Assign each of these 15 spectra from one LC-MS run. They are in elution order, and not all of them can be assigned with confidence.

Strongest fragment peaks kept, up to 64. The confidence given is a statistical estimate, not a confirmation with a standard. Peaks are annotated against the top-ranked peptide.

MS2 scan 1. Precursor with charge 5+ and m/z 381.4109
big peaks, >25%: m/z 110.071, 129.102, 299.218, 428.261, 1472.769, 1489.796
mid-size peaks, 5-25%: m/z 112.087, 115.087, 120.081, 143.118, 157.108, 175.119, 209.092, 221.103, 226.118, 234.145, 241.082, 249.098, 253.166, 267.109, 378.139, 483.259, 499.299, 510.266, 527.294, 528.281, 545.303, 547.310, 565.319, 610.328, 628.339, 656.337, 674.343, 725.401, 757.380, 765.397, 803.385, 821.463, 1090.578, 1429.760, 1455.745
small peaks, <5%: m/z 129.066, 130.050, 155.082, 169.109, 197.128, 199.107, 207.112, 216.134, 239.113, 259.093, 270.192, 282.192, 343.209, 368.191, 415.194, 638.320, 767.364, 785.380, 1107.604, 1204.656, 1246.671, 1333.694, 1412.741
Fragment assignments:
ion	m/z
y1+	175.119
y3+	343.209
y6+	725.401
y9+	1107.604
y12+	1489.796
y1-H2O+	157.108
y9-NH3+	1090.578
y9-H2O++	545.303
y10-NH3+	1246.671
y12-NH3+	1472.769
b4-NH3++	199.107
a2+	143.118
R-NH3 immonium	112.087
Assignment: AVDKPERPERPERPAR
Probability: 90%
Runners-up: nothing close
Calculated monoisotopic mass: 1902.0184 Da | Precursor error: -0.1 ppm | Protein match: S1 RNA binding domain protein (BG04_2357, A0A0B6ASA7) | Stretches of unproven order: A1-K4, P5-R7, P8-R10, P11-R13, P14-A15

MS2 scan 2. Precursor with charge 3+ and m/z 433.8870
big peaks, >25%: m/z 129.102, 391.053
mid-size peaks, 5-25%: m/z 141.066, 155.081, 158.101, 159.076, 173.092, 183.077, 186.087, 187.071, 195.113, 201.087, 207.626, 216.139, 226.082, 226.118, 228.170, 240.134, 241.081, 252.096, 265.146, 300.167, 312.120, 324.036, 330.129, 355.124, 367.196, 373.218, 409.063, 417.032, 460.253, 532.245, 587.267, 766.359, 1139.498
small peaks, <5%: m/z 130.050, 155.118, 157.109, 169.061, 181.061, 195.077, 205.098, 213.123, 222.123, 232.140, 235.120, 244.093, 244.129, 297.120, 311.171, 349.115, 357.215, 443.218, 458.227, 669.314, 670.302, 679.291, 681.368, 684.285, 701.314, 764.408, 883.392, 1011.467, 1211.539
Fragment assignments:
ion	m/z
y3+	373.218
y4+	460.253
y1-H2O+	157.109
y4-NH3+	443.218
Assignment: SGAHKDIMSPTR
Probability: 60%
Runners-up: nothing close

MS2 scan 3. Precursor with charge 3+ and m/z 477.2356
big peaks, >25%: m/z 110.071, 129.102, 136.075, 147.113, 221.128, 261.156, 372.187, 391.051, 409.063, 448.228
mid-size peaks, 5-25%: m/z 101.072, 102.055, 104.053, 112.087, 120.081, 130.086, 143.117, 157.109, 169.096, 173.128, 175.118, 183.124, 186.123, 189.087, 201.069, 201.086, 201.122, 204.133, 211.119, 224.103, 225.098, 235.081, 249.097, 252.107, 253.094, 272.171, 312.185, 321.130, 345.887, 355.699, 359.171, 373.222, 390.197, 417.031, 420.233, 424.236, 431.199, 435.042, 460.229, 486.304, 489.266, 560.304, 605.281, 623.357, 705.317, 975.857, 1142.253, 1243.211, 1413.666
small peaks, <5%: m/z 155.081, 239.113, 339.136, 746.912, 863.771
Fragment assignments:
ion	m/z
y1+	147.113
y2+	204.133
y3+	261.156
y4+	390.197
y5+	489.266
y6+	560.304
b2+	201.122
y1-H2O+	129.102
y1-NH3+	130.086
y2-H2O+	186.123
y4-H2O+	372.187
a2+	173.128
E immonium	102.055
H immonium	110.071
Assignment: LSNHTTSEAVEGGK
Probability: 99%
Runners-up: nothing close
Calculated monoisotopic mass: 1428.6845 Da | Precursor error: +0.3 ppm | Protein match: Chemotaxis protein (BG04_4857, A0A0B6AZU4) | Stretches of unproven order: L1-S2, N3-E8

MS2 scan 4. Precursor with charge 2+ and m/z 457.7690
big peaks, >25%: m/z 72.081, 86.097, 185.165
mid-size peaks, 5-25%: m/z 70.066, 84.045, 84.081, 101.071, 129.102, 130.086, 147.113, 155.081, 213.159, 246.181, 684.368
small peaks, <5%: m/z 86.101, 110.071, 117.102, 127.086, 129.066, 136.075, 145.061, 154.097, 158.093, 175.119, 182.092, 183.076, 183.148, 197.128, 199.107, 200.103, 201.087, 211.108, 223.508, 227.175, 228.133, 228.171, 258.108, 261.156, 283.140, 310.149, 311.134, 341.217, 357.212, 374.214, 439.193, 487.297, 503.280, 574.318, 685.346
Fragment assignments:
ion	m/z
y1+	147.113
y2+	246.181
y5+	503.280
y6+	574.318
b2+	213.159
b3+	341.217
y1-H2O+	129.102
y1-NH3+	130.086
y2-H2O+	228.171
y3-H2O+	357.212
y7-H2O+	684.368
y7-NH3+	685.346
a2+	185.165
internal AG	129.066
internal AE-H2O	183.076
internal QA	200.103
internal AE	201.087
internal VQ	228.133
internal GAE	258.108
V immonium	72.081
E-H2O immonium	84.045
K-NH3 immonium	84.081
L/I immonium	86.097
Q immonium	101.071
Assignment: LVQAGAEVK
Probability: 99%
Runners-up: nothing close
Calculated monoisotopic mass: 913.5233 Da | Precursor error: +0.2 ppm | Protein match: Coenzyme A biosynthesis bifunctional protein CoaBC (coaBC, A0A0B6AQ02) | Stretches of unproven order: L1-V2, G5-E7

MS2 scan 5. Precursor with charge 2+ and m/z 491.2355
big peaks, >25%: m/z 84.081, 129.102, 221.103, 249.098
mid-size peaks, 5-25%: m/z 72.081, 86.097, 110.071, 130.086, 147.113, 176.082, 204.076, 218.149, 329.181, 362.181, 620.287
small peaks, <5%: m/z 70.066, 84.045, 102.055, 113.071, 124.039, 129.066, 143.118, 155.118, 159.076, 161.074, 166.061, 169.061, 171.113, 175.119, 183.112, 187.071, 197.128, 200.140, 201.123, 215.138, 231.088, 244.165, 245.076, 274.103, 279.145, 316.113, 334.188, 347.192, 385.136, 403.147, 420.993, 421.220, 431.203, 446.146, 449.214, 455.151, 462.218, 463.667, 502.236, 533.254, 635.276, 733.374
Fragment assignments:
ion	m/z
y1+	147.113
y2+	218.149
y3+	347.192
y4+	462.218
y5+	533.254
y6+	620.287
y7+	733.374
b2+	249.098
b3+	362.181
b4+	449.214
b6+	635.276
y1-H2O+	129.102
y1-NH3+	130.086
y2-H2O+	200.140
y2-NH3+	201.123
y3-H2O+	329.181
b2-H2O+	231.088
b4-H2O+	431.203
b5-H2O+	502.236
a1+	84.045
a2+	221.103
a3+	334.188
a4+	421.220
internal SA	159.076
internal AD	187.071
internal DE	245.076
internal SAD	274.103
internal ADE	316.113
internal SADE	403.147
K-NH3 immonium	84.081
L/I immonium	86.097
E immonium	102.055
H immonium	110.071
Assignment: (pyro)-QHLSADEAK
Probability: 99%
Runners-up: nothing close
Calculated monoisotopic mass: 980.4563 Da | Precursor error: +0.1 ppm | Protein match: NADH dehydrogenase-like protein yjlD (yjlD, A0A0B6APD9) | Stretches of unproven order: Q1-H2

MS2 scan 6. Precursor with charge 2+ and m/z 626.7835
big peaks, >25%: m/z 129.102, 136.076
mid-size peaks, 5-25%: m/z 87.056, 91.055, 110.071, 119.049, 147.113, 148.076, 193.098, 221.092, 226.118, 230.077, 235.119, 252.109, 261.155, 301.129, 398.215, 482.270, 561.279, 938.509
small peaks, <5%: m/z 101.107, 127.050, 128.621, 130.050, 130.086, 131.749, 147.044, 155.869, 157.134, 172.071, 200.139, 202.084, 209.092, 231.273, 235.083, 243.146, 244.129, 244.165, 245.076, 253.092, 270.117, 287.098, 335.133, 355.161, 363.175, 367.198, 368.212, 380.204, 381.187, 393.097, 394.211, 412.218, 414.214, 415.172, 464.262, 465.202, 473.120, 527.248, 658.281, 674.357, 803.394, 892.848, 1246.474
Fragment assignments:
ion	m/z
y1+	147.113
y2+	261.155
y3+	398.215
y4+	561.279
y5+	674.357
y6+	803.394
b2+	221.092
b3+	335.133
y1-H2O+	129.102
y1-NH3+	130.086
y2-H2O+	243.146
y2-NH3+	244.129
y3-H2O+	380.204
y3-NH3+	381.187
a2+	193.098
internal GN	172.071
internal ND	230.077
internal DE	245.076
internal HN	252.109
internal GND	287.098
internal YH	301.129
internal LYH	414.214
internal YHN	415.172
N immonium	87.056
K immonium	101.107
H immonium	110.071
Y immonium	136.076
Assignment: YGNDELYHNK
Probability: 99%
Runners-up: nothing close
Calculated monoisotopic mass: 1251.5520 Da | Precursor error: +0.3 ppm | Protein match: Alpha,alpha-phosphotrehalase (treC, A0A0B6ACR6) | Stretches of unproven order: Y1-G2

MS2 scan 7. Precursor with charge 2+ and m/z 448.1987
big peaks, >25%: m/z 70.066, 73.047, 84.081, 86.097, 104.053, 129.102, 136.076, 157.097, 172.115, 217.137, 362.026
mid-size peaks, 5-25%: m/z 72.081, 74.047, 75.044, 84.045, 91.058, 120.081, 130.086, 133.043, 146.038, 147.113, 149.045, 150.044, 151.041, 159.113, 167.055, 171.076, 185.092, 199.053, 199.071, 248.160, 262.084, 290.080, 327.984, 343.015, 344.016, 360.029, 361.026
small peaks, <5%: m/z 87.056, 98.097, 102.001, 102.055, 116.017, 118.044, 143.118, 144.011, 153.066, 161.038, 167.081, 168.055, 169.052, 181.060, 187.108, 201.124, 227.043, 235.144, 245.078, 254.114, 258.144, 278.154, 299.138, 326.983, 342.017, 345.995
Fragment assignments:
ion	m/z
y1+	147.113
y1-H2O+	129.102
y1-NH3+	130.086
y2-H2O+	258.144
a2+	217.137
E-H2O immonium	84.045
K-NH3 immonium	84.081
L/I immonium	86.097
E immonium	102.055
M immonium	104.053
Assignment: MLDEMEK
Probability: 60%
Runners-up: nothing close

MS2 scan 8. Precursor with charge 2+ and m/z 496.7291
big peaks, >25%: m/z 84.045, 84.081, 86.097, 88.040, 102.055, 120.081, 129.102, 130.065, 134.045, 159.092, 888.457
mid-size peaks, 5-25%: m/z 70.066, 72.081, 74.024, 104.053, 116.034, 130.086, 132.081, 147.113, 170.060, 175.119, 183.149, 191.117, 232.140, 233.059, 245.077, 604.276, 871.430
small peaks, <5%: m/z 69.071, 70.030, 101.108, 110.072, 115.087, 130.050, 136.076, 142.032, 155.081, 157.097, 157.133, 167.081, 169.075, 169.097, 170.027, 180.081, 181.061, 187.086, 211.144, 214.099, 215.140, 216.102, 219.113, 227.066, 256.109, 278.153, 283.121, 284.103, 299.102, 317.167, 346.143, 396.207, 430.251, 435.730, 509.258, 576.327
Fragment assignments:
ion	m/z
y1+	134.045
b3+	317.167
b4+	430.251
y1-H2O+	116.034
y2-H2O+	245.077
b2-NH3+	169.097
a1+	101.108
E-H2O immonium	84.045
K-NH3 immonium	84.081
L/I immonium	86.097
D immonium	88.040
E immonium	102.055
M immonium	104.053
W immonium	159.092
Assignment: KGMINWED
Probability: 90%
Runners-up: nothing close
Calculated monoisotopic mass: 991.4433 Da | Precursor error: +0.3 ppm | Protein match: HAD hydrolase, IA, variant 1 family protein (BG04_1578, A0A0B6AGR5) | Stretches of unproven order: K1-M3, N5-E7

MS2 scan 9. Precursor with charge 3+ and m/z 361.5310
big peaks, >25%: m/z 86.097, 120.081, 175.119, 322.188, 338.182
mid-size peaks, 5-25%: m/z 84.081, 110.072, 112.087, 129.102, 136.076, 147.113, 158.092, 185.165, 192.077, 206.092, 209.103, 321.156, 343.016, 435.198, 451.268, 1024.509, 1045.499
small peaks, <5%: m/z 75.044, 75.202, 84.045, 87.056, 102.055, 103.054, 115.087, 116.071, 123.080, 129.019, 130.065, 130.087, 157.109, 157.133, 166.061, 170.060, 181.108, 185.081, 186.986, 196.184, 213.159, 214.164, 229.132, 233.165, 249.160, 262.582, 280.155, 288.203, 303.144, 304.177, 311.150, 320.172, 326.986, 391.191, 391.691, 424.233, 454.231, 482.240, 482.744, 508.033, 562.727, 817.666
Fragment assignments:
ion	m/z
y1+	175.119
y2+	338.182
y3+	451.268
b2+	209.103
b3+	322.188
y1-H2O+	157.109
y1-NH3+	158.092
y2-H2O+	320.172
y2-NH3+	321.156
b3-H2O+	304.177
a2+	181.108
L/I immonium	86.097
H immonium	110.072
R-NH3 immonium	112.087
F immonium	120.081
Y immonium	136.076
Assignment: AHLYFIYR
Probability: 98%
Runners-up: nothing close
Calculated monoisotopic mass: 1081.5709 Da | Precursor error: +0.2 ppm | Protein match: Glycosyl transferase 2 family protein (BG04_3423, A0A0B6AFB4) | Stretches of unproven order: A1-H2, Y4-F5

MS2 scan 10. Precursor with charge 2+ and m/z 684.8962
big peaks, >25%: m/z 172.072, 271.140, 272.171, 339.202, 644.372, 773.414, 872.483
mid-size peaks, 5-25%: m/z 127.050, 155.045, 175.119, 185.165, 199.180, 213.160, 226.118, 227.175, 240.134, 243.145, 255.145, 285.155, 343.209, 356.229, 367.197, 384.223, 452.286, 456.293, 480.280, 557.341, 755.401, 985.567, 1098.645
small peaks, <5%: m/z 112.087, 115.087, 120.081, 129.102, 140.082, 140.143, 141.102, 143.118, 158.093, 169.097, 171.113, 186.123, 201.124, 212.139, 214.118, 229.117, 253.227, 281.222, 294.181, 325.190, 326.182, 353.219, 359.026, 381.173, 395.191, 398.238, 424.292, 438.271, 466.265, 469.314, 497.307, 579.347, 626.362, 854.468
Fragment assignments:
ion	m/z
y1+	175.119
y2+	272.171
y3+	343.209
y4+	456.293
y5+	557.341
y6+	644.372
y7+	773.414
y8+	872.483
y9+	985.567
y10+	1098.645
b2+	172.072
b3+	271.140
b4+	384.223
b5+	497.307
y1-NH3+	158.093
y2-NH3+	255.145
y3-NH3+	326.182
y6-H2O+	626.362
y7-H2O+	755.401
y8-H2O+	854.468
b2-NH3+	155.045
b4-NH3+	367.197
b5-NH3+	480.280
b6-NH3+	579.347
a3+	243.145
a4+	356.229
a5+	469.314
internal AP-CO	141.102
internal AP	169.097
internal VL-CO	185.165
internal NV-CO	186.123
internal LI-CO	199.180
internal VE-CO	201.124
internal VL	213.160
internal NV	214.118
internal LI	227.175
internal VE	229.117
R-NH3 immonium	112.087
Assignment: GNVLIVESTIAPR
Probability: 99%
Runners-up: nothing close
Calculated monoisotopic mass: 1367.7773 Da | Precursor error: +0.4 ppm | Protein match: Nucleotide sugar dehydrogenase family protein (BG04_3410, A0A0B6ADF6) | Stretches of unproven order: G1-N2

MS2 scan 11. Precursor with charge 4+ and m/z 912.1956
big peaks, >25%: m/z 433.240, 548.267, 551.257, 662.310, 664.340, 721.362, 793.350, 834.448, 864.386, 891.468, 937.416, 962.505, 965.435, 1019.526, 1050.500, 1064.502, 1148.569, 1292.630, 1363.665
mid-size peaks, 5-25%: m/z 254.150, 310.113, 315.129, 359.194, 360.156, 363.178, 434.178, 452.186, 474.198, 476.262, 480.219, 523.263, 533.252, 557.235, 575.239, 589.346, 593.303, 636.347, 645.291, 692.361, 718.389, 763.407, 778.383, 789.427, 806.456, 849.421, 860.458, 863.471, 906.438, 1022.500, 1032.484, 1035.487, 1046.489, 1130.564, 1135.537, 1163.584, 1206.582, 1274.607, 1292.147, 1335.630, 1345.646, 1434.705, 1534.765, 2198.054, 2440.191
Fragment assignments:
ion	m/z
y4+	433.240
y5+	548.267
y6+	662.310
y7+	793.350
y8+	864.386
y9+	965.435
y10+	1064.502
y11+	1135.537
y12+	1206.582
y13+	1335.630
b5+	452.186
b6+	551.257
b7+	664.340
b8+	721.362
b9+	834.448
b10+	891.468
b11+	962.505
b12+	1019.526
b13+	1148.569
b22+	2198.054
b24+	2440.191
y3-NH3+	359.194
y10-H2O+	1046.489
b5-H2O+	434.178
b6-H2O+	533.252
b13-H2O+	1130.564
a6+	523.263
a7+	636.347
a9+	806.456
a10+	863.471
internal GHD	310.113
internal GAGE	315.129
internal PDF	360.156
internal PQH	363.178
internal PDFN	474.198
internal PQHI	476.262
internal PQHIL	589.346
internal PQHILE	718.389
Assignment: AAGHDVIGLGAGEPDFNTPQHILEAAVTAMNDGQTK
Probability: 99%
Runners-up: nothing close
Calculated monoisotopic mass: 3644.7529 Da | Precursor error: +0.1 ppm | Protein match: Aminotransferase (BG04_3691, A0A0B6AX63) | Stretches of unproven order: A1-D5, P14-I22, G33-K36

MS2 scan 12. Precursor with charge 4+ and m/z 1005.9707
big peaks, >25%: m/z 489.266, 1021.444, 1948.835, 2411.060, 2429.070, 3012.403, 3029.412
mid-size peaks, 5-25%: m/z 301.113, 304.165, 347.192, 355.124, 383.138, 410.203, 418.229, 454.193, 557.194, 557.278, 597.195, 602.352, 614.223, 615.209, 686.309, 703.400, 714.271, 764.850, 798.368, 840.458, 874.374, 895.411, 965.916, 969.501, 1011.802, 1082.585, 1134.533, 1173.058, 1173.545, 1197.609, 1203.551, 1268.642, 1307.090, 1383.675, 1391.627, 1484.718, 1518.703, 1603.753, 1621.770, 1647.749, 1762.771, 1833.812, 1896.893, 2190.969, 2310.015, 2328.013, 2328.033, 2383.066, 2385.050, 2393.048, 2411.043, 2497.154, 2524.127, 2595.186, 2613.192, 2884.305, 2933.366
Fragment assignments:
ion	m/z
y3+	347.192
y4+	418.229
y5+	489.266
y6+	602.352
y7+	703.400
y8+	840.458
y9+	969.501
y10+	1082.585
y11+	1197.609
y12+	1268.642
y13+	1383.675
y14+	1484.718
y15+	1621.770
y18+	1896.893
y22++	1173.058
y27+	2933.366
y28-H2O+	3012.403
b6-H2O+	614.223
b6-NH3+	615.209
b7-NH3+	714.271
b22-NH3+	2383.066
internal NEG	301.113
internal GVF	304.165
internal PPSQ	410.203
Assignment: EMANEGVFLPPSQFEGMFLSTSHTDADIEHTIAAAEK
Probability: 90%
Runners-up: nothing close
Calculated monoisotopic mass: 4019.8557 Da | Precursor error: -0.5 ppm | Protein match: Glutamate-1-semialdehyde 2,1-aminomutase (hemL, A0A0B6ABE9) | Stretches of unproven order: E1-P10, P11-E15, G16-L19, S20-S22, A35-K37

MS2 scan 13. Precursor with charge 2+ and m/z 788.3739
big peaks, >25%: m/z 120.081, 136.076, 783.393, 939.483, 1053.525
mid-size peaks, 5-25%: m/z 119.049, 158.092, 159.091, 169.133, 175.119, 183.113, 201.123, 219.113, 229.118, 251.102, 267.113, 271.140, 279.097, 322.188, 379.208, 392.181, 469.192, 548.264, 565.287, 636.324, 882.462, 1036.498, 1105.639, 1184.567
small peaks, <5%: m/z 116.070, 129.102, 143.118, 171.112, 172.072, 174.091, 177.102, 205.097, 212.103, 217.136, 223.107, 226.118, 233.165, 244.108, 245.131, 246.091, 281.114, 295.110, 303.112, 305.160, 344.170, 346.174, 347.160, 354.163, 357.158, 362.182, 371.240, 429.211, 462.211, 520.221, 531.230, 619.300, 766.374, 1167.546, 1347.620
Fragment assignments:
ion	m/z
y1+	175.119
y2+	322.188
y3+	379.208
y4+	565.287
y5+	636.324
y6+	783.393
y7+	882.462
y8+	939.483
y9+	1053.525
y10+	1184.567
y11+	1347.620
b2+	229.118
b3+	392.181
y1-NH3+	158.092
y2-NH3+	305.160
y3-NH3+	362.182
y4-NH3+	548.264
y5-NH3+	619.300
y6-NH3+	766.374
y9-NH3+	1036.498
y10-NH3+	1167.546
a2+	201.123
internal NG	172.072
internal GF-CO	177.102
internal GF	205.097
internal FA	219.113
internal WG	244.108
internal MN	246.091
internal DY-CO	251.102
internal NGV	271.140
internal DY	279.097
internal YM	295.110
internal MNG	303.112
internal FAWG	462.211
F immonium	120.081
Y immonium	136.076
W immonium	159.091
Assignment: IDYMNGVFAWGFR
Probability: 99%
Runners-up: nothing close
Calculated monoisotopic mass: 1574.7340 Da | Precursor error: -0.5 ppm | Protein match: DUF1811 family protein (BG04_2689, A0A0B6AYA9) | Stretches of unproven order: I1-D2

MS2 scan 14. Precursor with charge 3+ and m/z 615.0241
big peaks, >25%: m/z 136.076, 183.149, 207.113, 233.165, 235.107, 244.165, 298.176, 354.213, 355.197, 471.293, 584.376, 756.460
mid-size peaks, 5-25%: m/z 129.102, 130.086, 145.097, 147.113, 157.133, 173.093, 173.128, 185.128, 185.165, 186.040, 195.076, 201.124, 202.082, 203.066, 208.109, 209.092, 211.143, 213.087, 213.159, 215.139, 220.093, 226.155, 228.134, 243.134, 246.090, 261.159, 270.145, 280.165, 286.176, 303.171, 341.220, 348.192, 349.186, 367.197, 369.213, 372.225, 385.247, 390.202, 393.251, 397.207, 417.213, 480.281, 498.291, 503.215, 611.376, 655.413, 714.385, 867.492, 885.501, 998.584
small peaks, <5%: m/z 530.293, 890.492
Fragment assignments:
ion	m/z
y1+	147.113
y2+	244.165
y3+	372.225
y4+	471.293
y5+	584.376
y6+	655.413
y7+	756.460
y8+	885.501
y9+	998.584
b2+	235.107
b3+	348.192
y1-H2O+	129.102
y1-NH3+	130.086
y2-H2O+	226.155
y3-H2O+	354.213
y3-NH3+	355.197
y8-H2O+	867.492
b7-H2O+	714.385
a2+	207.113
internal TA-CO	145.097
internal AL-CO	157.133
internal TA	173.093
internal LS-CO	173.128
internal LP-CO	183.149
internal AL	185.128
internal IV-CO	185.165
internal LS	201.124
internal LP	211.143
internal IV	213.159
internal IE-CO	215.139
internal VQ	228.134
internal IE	243.134
internal PLS-H2O	280.165
internal TAI	286.176
internal PLS	298.176
internal IVQ	341.220
internal TAIV	385.247
internal PLSSI	498.291
internal PLSSII	611.376
Y immonium	136.076
Assignment: YALPLSSIIETAIVQPK
Probability: 99%
Runners-up: nothing close
Calculated monoisotopic mass: 1842.0503 Da | Precursor error: +0.1 ppm | Protein match: Chemotaxis protein CheA (BG04_1087, A0A0B6APW4) | Stretches of unproven order: Y1-A2, P4-I8

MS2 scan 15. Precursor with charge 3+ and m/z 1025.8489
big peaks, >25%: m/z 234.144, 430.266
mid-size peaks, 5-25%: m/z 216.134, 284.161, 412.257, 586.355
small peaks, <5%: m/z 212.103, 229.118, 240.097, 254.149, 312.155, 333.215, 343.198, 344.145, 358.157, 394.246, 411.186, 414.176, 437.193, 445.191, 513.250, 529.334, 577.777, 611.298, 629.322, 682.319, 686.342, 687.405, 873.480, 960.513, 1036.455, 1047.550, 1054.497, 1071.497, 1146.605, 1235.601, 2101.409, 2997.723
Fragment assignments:
ion	m/z
y2+	234.144
y3+	333.215
y4+	430.266
y5+	529.334
y6+	586.355
y7+	687.405
y8+	873.480
y9+	960.513
y10+	1047.550
y11+	1146.605
b10+	1071.497
y2-H2O+	216.134
y4-H2O+	412.257
b2-H2O+	240.097
b6-H2O+	682.319
b10-NH3+	1054.497
b11-H2O++	577.777
internal VE	229.118
internal GVP	254.149
internal PVS	284.161
internal VED	344.145
internal TVED	445.191
Assignment: EQQGKENSAVTVEDIAMVVSSWTGVPVSK
Probability: 90%
Runners-up: nothing close
Calculated monoisotopic mass: 3074.5230 Da | Precursor error: +0.6 ppm | Protein match: Negative regulator of genetic competence ClpC/MecB (clpC, A0A0B6AUG9) | Stretches of unproven order: E1-V10, T11-V18, S28-K29

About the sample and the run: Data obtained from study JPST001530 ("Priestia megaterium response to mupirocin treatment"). The sample was obtained from Priestia megaterium NBRC 15308 = ATCC 14581. Proteomic analysis of Priestia megaterium cells on a Q Exactive mass spectrometer. Experimental condition: strain: NBRC 15308 (ATCC 14581). Proteolysis was carried out with trypsin. What were the spectra measured on? Q Exactive.